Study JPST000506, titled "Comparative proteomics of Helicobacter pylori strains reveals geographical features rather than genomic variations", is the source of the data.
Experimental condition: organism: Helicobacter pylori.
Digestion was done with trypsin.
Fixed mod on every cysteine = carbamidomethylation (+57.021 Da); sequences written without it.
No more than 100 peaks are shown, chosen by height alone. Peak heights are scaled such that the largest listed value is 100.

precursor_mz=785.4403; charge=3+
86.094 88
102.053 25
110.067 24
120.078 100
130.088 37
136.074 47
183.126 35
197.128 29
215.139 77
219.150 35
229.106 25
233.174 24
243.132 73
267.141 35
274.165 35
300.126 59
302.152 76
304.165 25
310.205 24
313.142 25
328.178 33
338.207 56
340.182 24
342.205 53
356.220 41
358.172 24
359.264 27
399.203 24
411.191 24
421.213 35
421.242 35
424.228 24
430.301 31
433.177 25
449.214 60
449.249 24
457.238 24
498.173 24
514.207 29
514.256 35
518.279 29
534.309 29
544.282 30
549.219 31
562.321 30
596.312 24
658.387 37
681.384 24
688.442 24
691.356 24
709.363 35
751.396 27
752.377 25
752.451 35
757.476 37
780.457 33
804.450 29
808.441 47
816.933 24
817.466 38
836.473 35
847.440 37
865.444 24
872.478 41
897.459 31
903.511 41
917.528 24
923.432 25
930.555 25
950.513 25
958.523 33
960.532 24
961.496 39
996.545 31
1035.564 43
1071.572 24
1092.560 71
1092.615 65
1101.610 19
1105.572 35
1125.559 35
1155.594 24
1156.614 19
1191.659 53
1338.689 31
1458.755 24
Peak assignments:
86.094	immonium L/I
102.053	a1
120.078	immonium F
130.088	y1-NH3
136.074	immonium Y
215.139	a2
243.132	b2
304.165	int(FVG)
338.207	b3-H2O
356.220	b3
359.264	y3
430.301	y4
449.214	int(PGFF)
518.279	y9++
596.312	y11++
658.387	y6
872.478	y8
903.511	b8
950.513	y17++
1035.564	y9
1092.560	y10
1191.659	y11
1338.689	y12
Sequence: ELIVPGFFIFVGYDVNNAVLK
Conf.: firm, 99%
Formula: C115H172N24O29
Precursor mass error: +11.4 ppm
Bond coverage: 12 of 20
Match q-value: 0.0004
Protein: Thioredoxin reductase (trxB, A0AAE7ANH4)
Protein positions: 227-247